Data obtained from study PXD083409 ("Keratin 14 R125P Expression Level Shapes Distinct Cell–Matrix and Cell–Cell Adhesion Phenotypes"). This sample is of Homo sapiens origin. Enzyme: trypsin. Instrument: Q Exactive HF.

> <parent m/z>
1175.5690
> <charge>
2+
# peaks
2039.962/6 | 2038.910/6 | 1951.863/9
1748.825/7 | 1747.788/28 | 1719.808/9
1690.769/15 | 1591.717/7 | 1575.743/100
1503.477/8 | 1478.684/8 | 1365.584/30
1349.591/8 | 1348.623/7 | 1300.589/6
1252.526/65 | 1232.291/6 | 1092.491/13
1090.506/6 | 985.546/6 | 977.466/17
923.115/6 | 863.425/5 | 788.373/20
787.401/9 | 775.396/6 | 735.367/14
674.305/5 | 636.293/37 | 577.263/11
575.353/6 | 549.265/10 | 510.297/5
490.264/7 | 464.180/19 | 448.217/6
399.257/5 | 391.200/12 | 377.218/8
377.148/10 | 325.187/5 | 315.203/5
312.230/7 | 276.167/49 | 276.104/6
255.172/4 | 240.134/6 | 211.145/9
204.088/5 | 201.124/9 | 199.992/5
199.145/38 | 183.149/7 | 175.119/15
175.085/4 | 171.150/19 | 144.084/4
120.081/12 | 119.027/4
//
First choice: VVISGFGDPLIC[Carbamidomethyl]DNQVSTGDTR (confidence 0.99)
Modifications: carbamidomethylation on C12
Monoisotopic mass: 2349.1271 Da
Precursor mass error: -1.5 ppm
Explained intensity: 76%
Protein: Agrin (AGRN, O00468)
Location: 92-113
Neutral mass: 2349.123 Da
Assignments: 1575.743 [y14], 1252.526 [y11], 276.167 [y2], 199.145 [b2], 636.293 [y6], 1365.584 [y12], 1747.788 [y16], 788.373 [y14(2+)], 171.150 [a2], 977.466 [y9], 175.119 [y1], 1690.769 [y15], 735.367 [y7], 1092.491 [y10], 120.081 [immonium F], 391.200 [y3], 377.148 [int(GFGD)], 549.265 [y5], 201.124 [int(IS)], 211.145 [int(PL)], 1951.863 [y18], 1478.684 [y13], 183.149 [int(PL-28)], 312.230 [b3], 775.396 [b8], 985.546 [b10], 448.217 [y4], 2038.910 [y19], 674.305 [y12-18(2+)], 863.425 [y8], 399.257 [b4]